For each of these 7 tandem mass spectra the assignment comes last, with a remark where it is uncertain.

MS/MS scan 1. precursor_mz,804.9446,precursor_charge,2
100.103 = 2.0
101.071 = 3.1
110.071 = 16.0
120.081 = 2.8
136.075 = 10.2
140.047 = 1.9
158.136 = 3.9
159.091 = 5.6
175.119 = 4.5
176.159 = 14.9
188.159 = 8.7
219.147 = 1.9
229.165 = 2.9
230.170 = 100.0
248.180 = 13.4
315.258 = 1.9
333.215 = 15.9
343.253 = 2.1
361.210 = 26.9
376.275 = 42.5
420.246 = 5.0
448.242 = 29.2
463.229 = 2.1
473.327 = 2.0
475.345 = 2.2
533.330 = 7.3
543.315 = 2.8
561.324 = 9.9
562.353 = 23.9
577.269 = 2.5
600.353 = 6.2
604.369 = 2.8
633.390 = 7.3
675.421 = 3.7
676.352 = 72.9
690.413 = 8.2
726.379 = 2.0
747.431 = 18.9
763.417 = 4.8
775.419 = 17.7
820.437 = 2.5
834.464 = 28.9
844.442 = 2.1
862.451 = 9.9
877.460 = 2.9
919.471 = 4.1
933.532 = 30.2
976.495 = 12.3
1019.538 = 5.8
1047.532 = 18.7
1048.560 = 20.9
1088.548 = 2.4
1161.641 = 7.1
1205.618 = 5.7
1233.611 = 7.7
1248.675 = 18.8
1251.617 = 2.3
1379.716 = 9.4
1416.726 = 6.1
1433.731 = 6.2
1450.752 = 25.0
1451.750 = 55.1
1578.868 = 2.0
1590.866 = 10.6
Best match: (tmt)-M(ox)ALDVNAC(cam)LK(tmt) 50% / another sequence or form 50%
Interpreted peaks:
100.103 = 2.0 (?)
101.071 = 3.1 (?)
110.071 = 16.0 (?)
120.081 = 2.8 (?)
136.075 = 10.2 (?)
140.047 = 1.9 (?)
158.136 = 3.9 (?)
159.091 = 5.6 (?)
175.119 = 4.5 (?)
176.159 = 14.9 (?)
188.159 = 8.7 (?)
219.147 = 1.9 (?)
229.165 = 2.9 (?)
230.170 = 100.0 (whole tag)
248.180 = 13.4 (?)
315.258 = 1.9 (?)
333.215 = 15.9 (?)
343.253 = 2.1 (?)
361.210 = 26.9 (?)
376.275 = 42.5 (y1)
420.246 = 5.0 (a2)
448.242 = 29.2 (b2)
463.229 = 2.1 (?)
473.327 = 2.0 (?)
475.345 = 2.2 (?)
533.330 = 7.3 (a3)
543.315 = 2.8 (b3-H2O)
561.324 = 9.9 (b3)
562.353 = 23.9 (?)
577.269 = 2.5 (?)
600.353 = 6.2 (?)
604.369 = 2.8 (?)
633.390 = 7.3 (?)
675.421 = 3.7 (?)
676.352 = 72.9 (b4)
690.413 = 8.2 (?)
726.379 = 2.0 (?)
747.431 = 18.9 (?)
763.417 = 4.8 (?)
775.419 = 17.7 (b5)
820.437 = 2.5 (?)
834.464 = 28.9 (y5)
844.442 = 2.1 (?)
862.451 = 9.9 (?)
877.460 = 2.9 (?)
919.471 = 4.1 (?)
933.532 = 30.2 (y6)
976.495 = 12.3 (?)
1019.538 = 5.8 (?)
1047.532 = 18.7 (?)
1048.560 = 20.9 (y7)
1088.548 = 2.4 (?)
1161.641 = 7.1 (y8)
1205.618 = 5.7 (a9)
1233.611 = 7.7 (b9)
1248.675 = 18.8 (?)
1251.617 = 2.3 (?)
1379.716 = 9.4 (?)
1416.726 = 6.1 (?)
1433.731 = 6.2 (?)
1450.752 = 25.0 (?)
1451.750 = 55.1 (?)
1578.868 = 2.0 (?)
1590.866 = 10.6 (?)

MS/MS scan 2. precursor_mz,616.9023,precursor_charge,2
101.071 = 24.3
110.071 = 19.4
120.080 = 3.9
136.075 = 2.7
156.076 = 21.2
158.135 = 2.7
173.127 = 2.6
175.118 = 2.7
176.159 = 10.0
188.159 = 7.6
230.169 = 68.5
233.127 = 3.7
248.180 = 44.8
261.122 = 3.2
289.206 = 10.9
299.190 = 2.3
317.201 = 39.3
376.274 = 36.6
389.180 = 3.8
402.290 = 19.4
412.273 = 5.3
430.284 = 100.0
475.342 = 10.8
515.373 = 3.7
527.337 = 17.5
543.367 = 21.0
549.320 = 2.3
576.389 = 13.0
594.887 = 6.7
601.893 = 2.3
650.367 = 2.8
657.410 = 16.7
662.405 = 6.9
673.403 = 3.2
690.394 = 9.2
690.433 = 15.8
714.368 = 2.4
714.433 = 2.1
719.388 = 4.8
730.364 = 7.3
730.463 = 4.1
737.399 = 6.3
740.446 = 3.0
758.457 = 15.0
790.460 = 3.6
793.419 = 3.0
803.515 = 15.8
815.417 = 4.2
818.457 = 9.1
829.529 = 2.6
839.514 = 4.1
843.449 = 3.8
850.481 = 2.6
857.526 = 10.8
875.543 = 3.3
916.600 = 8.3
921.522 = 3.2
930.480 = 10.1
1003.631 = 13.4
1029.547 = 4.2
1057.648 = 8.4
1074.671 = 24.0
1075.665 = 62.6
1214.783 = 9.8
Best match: (tmt)-SLLNTVK(tmt) 95%
Intensity explained: 52%; Source protein: 116 kDa U5 small nuclear ribonucleoprotein component (NEMVEDRAFT_v1g189775, A7SGZ8)
Interpreted peaks:
101.071 = 24.3 (?)
110.071 = 19.4 (?)
120.080 = 3.9 (?)
136.075 = 2.7 (?)
156.076 = 21.2 (?)
158.135 = 2.7 (?)
173.127 = 2.6 (?)
175.118 = 2.7 (?)
176.159 = 10.0 (?)
188.159 = 7.6 (?)
230.169 = 68.5 (whole tag)
233.127 = 3.7 (?)
248.180 = 44.8 (?)
261.122 = 3.2 (?)
289.206 = 10.9 (a1)
299.190 = 2.3 (?)
317.201 = 39.3 (b1)
376.274 = 36.6 (y1)
389.180 = 3.8 (?)
402.290 = 19.4 (a2)
412.273 = 5.3 (b2-H2O)
430.284 = 100.0 (b2)
475.342 = 10.8 (y2)
515.373 = 3.7 (a3)
527.337 = 17.5 (?)
543.367 = 21.0 (b3)
549.320 = 2.3 (?)
576.389 = 13.0 (y3)
594.887 = 6.7 (?)
601.893 = 2.3 (?)
650.367 = 2.8 (?)
657.410 = 16.7 (b4)
662.405 = 6.9 (?)
673.403 = 3.2 (y4-NH3)
690.394 = 9.2 (?)
690.433 = 15.8 (y4)
714.368 = 2.4 (?)
714.433 = 2.1 (?)
719.388 = 4.8 (?)
730.364 = 7.3 (?)
730.463 = 4.1 (a5)
737.399 = 6.3 (?)
740.446 = 3.0 (b5-H2O)
758.457 = 15.0 (b5)
790.460 = 3.6 (?)
793.419 = 3.0 (?)
803.515 = 15.8 (y5)
815.417 = 4.2 (?)
818.457 = 9.1 (?)
829.529 = 2.6 (a6)
839.514 = 4.1 (b6-H2O)
843.449 = 3.8 (?)
850.481 = 2.6 (?)
857.526 = 10.8 (b6)
875.543 = 3.3 (?)
916.600 = 8.3 (y6)
921.522 = 3.2 (?)
930.480 = 10.1 (?)
1003.631 = 13.4 (?)
1029.547 = 4.2 (?)
1057.648 = 8.4 (?)
1074.671 = 24.0 (?)
1075.665 = 62.6 (?)
1214.783 = 9.8 (?)

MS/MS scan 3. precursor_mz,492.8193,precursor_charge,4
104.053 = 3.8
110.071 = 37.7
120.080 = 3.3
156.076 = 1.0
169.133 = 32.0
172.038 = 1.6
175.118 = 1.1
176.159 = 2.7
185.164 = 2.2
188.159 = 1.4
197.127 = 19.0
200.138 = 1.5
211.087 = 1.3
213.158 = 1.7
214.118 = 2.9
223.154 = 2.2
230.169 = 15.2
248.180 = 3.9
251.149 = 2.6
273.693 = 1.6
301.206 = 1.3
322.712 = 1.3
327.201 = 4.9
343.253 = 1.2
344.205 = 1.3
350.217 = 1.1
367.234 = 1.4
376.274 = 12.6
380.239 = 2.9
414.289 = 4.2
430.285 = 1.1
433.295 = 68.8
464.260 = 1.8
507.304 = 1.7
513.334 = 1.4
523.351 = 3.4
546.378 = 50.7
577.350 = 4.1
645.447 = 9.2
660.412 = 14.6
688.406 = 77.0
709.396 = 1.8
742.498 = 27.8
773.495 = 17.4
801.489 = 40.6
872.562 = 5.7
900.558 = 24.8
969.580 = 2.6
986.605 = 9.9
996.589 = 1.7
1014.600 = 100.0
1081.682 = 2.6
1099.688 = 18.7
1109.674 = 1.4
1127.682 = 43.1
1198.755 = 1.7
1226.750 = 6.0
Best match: (tmt)-ALHHIVNIVPVIGK(tmt) 98%
Intensity explained: 94%; Source protein: Septin-type G domain-containing protein (NEMVEDRAFT_v1g130720, A7ST61)
Interpreted peaks:
104.053 = 3.8 (?)
110.071 = 37.7 (immonium H)
120.080 = 3.3 (?)
156.076 = 1.0 (?)
169.133 = 32.0 (int VP-CO)
172.038 = 1.6 (?)
175.118 = 1.1 (?)
176.159 = 2.7 (?)
185.164 = 2.2 (int IV-CO)
188.159 = 1.4 (?)
197.127 = 19.0 (int VP)
200.138 = 1.5 (?)
211.087 = 1.3 (?)
213.158 = 1.7 (int IV)
214.118 = 2.9 (int VN)
223.154 = 2.2 (int LH-CO)
230.169 = 15.2 (whole tag)
248.180 = 3.9 (?)
251.149 = 2.6 (int LH)
273.693 = 1.6 (y3 2+)
301.206 = 1.3 (b1)
322.712 = 1.3 (?)
327.201 = 4.9 (int IVN)
343.253 = 1.2 (?)
344.205 = 1.3 (?)
350.217 = 1.1 (int HIV)
367.234 = 1.4 (int PVIG)
376.274 = 12.6 (y1)
380.239 = 2.9 (?)
414.289 = 4.2 (b2)
430.285 = 1.1 (?)
433.295 = 68.8 (y2)
464.260 = 1.8 (int HIVN)
507.304 = 1.7 (?)
513.334 = 1.4 (?)
523.351 = 3.4 (a3)
546.378 = 50.7 (y3)
577.350 = 4.1 (?)
645.447 = 9.2 (y4)
660.412 = 14.6 (a4)
688.406 = 77.0 (b4)
709.396 = 1.8 (?)
742.498 = 27.8 (y5)
773.495 = 17.4 (a5)
801.489 = 40.6 (b5)
872.562 = 5.7 (a6)
900.558 = 24.8 (b6)
969.580 = 2.6 (?)
986.605 = 9.9 (a7)
996.589 = 1.7 (b7-H2O)
1014.600 = 100.0 (b7)
1081.682 = 2.6 (?)
1099.688 = 18.7 (a8)
1109.674 = 1.4 (b8-H2O)
1127.682 = 43.1 (b8)
1198.755 = 1.7 (a9)
1226.750 = 6.0 (b9)

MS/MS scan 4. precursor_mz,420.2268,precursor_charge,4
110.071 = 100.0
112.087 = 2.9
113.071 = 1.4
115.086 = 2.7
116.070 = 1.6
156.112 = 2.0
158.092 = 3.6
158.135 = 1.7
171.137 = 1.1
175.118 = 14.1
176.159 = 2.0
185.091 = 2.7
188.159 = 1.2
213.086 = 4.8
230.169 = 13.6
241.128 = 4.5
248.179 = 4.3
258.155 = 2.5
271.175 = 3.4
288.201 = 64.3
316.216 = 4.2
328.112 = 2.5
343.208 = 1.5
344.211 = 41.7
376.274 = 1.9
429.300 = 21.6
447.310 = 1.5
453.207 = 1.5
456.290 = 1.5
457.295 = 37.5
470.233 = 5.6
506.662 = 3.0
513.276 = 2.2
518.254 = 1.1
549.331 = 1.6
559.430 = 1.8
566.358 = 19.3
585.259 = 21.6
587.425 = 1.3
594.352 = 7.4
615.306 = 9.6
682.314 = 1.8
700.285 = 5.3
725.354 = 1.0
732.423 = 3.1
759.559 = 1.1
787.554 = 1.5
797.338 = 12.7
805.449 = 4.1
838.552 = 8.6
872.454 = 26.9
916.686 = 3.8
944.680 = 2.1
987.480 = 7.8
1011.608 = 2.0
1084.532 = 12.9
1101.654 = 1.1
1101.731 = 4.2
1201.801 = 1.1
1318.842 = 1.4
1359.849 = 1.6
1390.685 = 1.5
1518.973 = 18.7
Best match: (tmt)-NLHPDTRPDDLR 99%
Intensity explained: 75%; Source protein: Serine/arginine-rich splicing factor 10 (NEMVEDRAFT_v1g81449, A7RH27)
Interpreted peaks:
110.071 = 100.0 (immonium H)
112.087 = 2.9 (immonium R-NH3)
113.071 = 1.4 (?)
115.086 = 2.7 (?)
116.070 = 1.6 (?)
156.112 = 2.0 (?)
158.092 = 3.6 (y1-NH3)
158.135 = 1.7 (?)
171.137 = 1.1 (?)
175.118 = 14.1 (y1)
176.159 = 2.0 (?)
185.091 = 2.7 (int PD-CO)
188.159 = 1.2 (?)
213.086 = 4.8 (int PD)
230.169 = 13.6 (whole tag)
241.128 = 4.5 (?)
248.179 = 4.3 (?)
258.155 = 2.5 (int TR)
271.175 = 3.4 (y2-NH3)
288.201 = 64.3 (y2)
316.216 = 4.2 (a1)
328.112 = 2.5 (int PDD)
343.208 = 1.5 (?)
344.211 = 41.7 (b1)
376.274 = 1.9 (?)
429.300 = 21.6 (a2)
447.310 = 1.5 (?)
453.207 = 1.5 (?)
456.290 = 1.5 (?)
457.295 = 37.5 (b2)
470.233 = 5.6 (int PDTR)
506.662 = 3.0 (?)
513.276 = 2.2 (?)
518.254 = 1.1 (y4)
549.331 = 1.6 (?)
559.430 = 1.8 (?)
566.358 = 19.3 (a3)
585.259 = 21.6 (?)
587.425 = 1.3 (?)
594.352 = 7.4 (b3)
615.306 = 9.6 (y5)
682.314 = 1.8 (int PDTRPD)
700.285 = 5.3 (?)
725.354 = 1.0 (?)
732.423 = 3.1 (?)
759.559 = 1.1 (?)
787.554 = 1.5 (?)
797.338 = 12.7 (?)
805.449 = 4.1 (?)
838.552 = 8.6 (?)
872.454 = 26.9 (y7)
916.686 = 3.8 (?)
944.680 = 2.1 (?)
987.480 = 7.8 (y8)
1011.608 = 2.0 (?)
1084.532 = 12.9 (y9)
1101.654 = 1.1 (?)
1101.731 = 4.2 (?)
1201.801 = 1.1 (?)
1318.842 = 1.4 (?)
1359.849 = 1.6 (?)
1390.685 = 1.5 (b10)
1518.973 = 18.7 (?)

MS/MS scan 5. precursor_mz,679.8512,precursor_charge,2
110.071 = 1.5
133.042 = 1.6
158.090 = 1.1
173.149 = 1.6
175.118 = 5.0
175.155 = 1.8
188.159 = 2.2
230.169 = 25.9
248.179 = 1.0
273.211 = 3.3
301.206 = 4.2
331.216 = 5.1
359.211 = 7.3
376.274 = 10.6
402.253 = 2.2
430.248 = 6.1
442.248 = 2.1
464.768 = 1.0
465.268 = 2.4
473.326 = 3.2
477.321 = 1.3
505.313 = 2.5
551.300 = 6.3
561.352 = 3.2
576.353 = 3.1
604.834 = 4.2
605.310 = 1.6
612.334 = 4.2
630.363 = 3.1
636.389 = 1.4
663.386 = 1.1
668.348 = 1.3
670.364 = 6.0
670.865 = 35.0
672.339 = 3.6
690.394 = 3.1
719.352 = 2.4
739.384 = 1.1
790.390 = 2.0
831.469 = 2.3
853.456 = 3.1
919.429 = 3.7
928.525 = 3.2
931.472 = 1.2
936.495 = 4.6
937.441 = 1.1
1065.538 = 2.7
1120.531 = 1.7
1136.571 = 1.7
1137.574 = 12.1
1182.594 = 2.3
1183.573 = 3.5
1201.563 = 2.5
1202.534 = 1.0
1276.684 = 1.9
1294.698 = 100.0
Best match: (tmt)-EM(ox)YNAEK(tmt) 90%
Intensity explained: 24%; Source protein: ABC transmembrane type-1 domain-containing protein (NEMVEDRAFT_v1g83359, A7RIV8)
Interpreted peaks:
110.071 = 1.5 (?)
133.042 = 1.6 (?)
158.090 = 1.1 (?)
173.149 = 1.6 (?)
175.118 = 5.0 (?)
175.155 = 1.8 (?)
188.159 = 2.2 (?)
230.169 = 25.9 (whole tag)
248.179 = 1.0 (?)
273.211 = 3.3 (?)
301.206 = 4.2 (?)
331.216 = 5.1 (a1)
359.211 = 7.3 (b1)
376.274 = 10.6 (y1)
402.253 = 2.2 (?)
430.248 = 6.1 (?)
442.248 = 2.1 (b2-CH4SO)
464.768 = 1.0 (?)
465.268 = 2.4 (?)
473.326 = 3.2 (?)
477.321 = 1.3 (?)
505.313 = 2.5 (y2)
551.300 = 6.3 (?)
561.352 = 3.2 (?)
576.353 = 3.1 (y3)
604.834 = 4.2 (?)
605.310 = 1.6 (b3-CH4SO)
612.334 = 4.2 (?)
630.363 = 3.1 (?)
636.389 = 1.4 (?)
663.386 = 1.1 (?)
668.348 = 1.3 (?)
670.364 = 6.0 (?)
670.865 = 35.0 (?)
672.339 = 3.6 (?)
690.394 = 3.1 (y4)
719.352 = 2.4 (b4-CH4SO)
739.384 = 1.1 (?)
790.390 = 2.0 (b5-CH4SO)
831.469 = 2.3 (?)
853.456 = 3.1 (y5)
919.429 = 3.7 (b6-CH4SO)
928.525 = 3.2 (?)
931.472 = 1.2 (?)
936.495 = 4.6 (y6-CH4SO)
937.441 = 1.1 (?)
1065.538 = 2.7 (?)
1120.531 = 1.7 (?)
1136.571 = 1.7 (?)
1137.574 = 12.1 (?)
1182.594 = 2.3 (?)
1183.573 = 3.5 (?)
1201.563 = 2.5 (?)
1202.534 = 1.0 (?)
1276.684 = 1.9 (?)
1294.698 = 100.0 (?)

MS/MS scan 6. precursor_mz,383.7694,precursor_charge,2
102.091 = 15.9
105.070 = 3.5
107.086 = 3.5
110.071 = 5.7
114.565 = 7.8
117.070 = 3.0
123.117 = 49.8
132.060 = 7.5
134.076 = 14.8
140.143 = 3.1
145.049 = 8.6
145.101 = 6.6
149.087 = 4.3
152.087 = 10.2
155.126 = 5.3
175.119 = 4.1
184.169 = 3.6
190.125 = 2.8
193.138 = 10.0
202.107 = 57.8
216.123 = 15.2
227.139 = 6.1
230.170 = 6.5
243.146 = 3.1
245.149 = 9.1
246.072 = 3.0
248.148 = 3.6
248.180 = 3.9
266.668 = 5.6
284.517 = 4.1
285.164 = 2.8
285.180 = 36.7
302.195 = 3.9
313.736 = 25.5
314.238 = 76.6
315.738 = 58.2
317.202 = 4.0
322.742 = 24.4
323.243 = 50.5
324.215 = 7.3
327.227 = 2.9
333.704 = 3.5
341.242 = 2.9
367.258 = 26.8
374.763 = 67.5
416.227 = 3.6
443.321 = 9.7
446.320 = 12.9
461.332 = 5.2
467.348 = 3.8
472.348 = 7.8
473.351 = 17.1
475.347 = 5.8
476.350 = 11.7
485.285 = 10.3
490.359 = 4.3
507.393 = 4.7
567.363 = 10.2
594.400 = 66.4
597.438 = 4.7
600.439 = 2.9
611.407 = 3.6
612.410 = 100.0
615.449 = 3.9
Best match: not identified

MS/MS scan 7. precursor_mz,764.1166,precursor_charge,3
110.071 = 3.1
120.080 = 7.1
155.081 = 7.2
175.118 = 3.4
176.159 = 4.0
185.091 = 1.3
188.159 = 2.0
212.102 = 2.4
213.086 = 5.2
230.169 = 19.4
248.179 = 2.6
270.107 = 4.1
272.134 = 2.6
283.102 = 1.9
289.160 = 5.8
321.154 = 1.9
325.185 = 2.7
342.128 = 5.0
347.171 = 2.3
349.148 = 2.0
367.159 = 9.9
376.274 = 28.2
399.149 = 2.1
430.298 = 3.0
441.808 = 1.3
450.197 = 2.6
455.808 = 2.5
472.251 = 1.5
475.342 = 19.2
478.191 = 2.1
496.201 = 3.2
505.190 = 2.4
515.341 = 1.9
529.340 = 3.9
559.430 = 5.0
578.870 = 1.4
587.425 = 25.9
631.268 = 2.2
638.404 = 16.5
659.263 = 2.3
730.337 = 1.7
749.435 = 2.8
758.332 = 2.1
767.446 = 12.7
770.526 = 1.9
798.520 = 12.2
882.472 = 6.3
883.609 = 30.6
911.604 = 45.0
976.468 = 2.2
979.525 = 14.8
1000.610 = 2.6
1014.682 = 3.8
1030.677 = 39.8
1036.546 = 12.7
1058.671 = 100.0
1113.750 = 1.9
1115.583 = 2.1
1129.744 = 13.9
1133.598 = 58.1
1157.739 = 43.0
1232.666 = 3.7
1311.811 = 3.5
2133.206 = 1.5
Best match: (tmt)-K(tmt)PNLFVPGPDEYVK(tmt) 99%
Intensity explained: 89%; Source protein: Uncharacterized protein (NEMVEDRAFT_v1g104066, A7S4A6)
Interpreted peaks:
110.071 = 3.1 (?)
120.080 = 7.1 (immonium F)
155.081 = 7.2 (int PG)
175.118 = 3.4 (?)
176.159 = 4.0 (?)
185.091 = 1.3 (int PD-CO)
188.159 = 2.0 (?)
212.102 = 2.4 (int PN)
213.086 = 5.2 (int PD)
230.169 = 19.4 (whole tag)
248.179 = 2.6 (?)
270.107 = 4.1 (int GPD)
272.134 = 2.6 (?)
283.102 = 1.9 (?)
289.160 = 5.8 (?)
321.154 = 1.9 (?)
325.185 = 2.7 (int PNL)
342.128 = 5.0 (int PDE)
347.171 = 2.3 (?)
349.148 = 2.0 (?)
367.159 = 9.9 (int PGPD)
376.274 = 28.2 (y1)
399.149 = 2.1 (int GPDE)
430.298 = 3.0 (?)
441.808 = 1.3 (?)
450.197 = 2.6 (?)
455.808 = 2.5 (?)
472.251 = 1.5 (int PNLF)
475.342 = 19.2 (y2)
478.191 = 2.1 (?)
496.201 = 3.2 (int PGPDE)
505.190 = 2.4 (int PDEY)
515.341 = 1.9 (?)
529.340 = 3.9 (?)
559.430 = 5.0 (a1)
578.870 = 1.4 (?)
587.425 = 25.9 (b1)
631.268 = 2.2 (?)
638.404 = 16.5 (y3)
659.263 = 2.3 (int PGPDEY)
730.337 = 1.7 (?)
749.435 = 2.8 (y4-H2O)
758.332 = 2.1 (?)
767.446 = 12.7 (y4)
770.526 = 1.9 (a3)
798.520 = 12.2 (b3)
882.472 = 6.3 (y5)
883.609 = 30.6 (a4)
911.604 = 45.0 (b4)
976.468 = 2.2 (?)
979.525 = 14.8 (y6)
1000.610 = 2.6 (?)
1014.682 = 3.8 (?)
1030.677 = 39.8 (a5)
1036.546 = 12.7 (y7)
1058.671 = 100.0 (b5)
1113.750 = 1.9 (?)
1115.583 = 2.1 (y8-H2O)
1129.744 = 13.9 (a6)
1133.598 = 58.1 (y8)
1157.739 = 43.0 (b6)
1232.666 = 3.7 (y9)
1311.811 = 3.5 (b8)
2133.206 = 1.5 (?)

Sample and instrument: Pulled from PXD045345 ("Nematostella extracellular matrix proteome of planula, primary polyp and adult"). Sample organism: Nematostella vectensis. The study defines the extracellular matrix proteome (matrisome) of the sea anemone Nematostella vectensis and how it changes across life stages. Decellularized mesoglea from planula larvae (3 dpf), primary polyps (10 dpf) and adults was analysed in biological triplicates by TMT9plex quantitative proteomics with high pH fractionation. The proteins were cleaved with trypsin. For these measurements the instrument was Q Exactive.